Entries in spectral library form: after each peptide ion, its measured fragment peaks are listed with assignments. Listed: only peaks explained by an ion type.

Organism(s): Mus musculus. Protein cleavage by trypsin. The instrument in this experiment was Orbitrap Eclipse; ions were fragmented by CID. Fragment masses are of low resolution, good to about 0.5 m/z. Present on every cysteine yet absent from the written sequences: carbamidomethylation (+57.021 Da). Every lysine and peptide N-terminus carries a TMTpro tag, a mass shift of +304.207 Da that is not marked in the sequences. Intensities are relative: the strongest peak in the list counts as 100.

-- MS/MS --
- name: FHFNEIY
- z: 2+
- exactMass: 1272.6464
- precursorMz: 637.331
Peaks
(425.80) 9 = b4²⁺; (490.36) 93 = b5²⁺; (538.25) 5 = y4; (546.87) 100 = b6²⁺; (589.28) 6 = b2; (628.56) 12 = parent-H2O²⁺; (736.48) 6 = b3; (979.45) 2 = b5
(1092.67) 6 = b6
Posterior probability: 0.99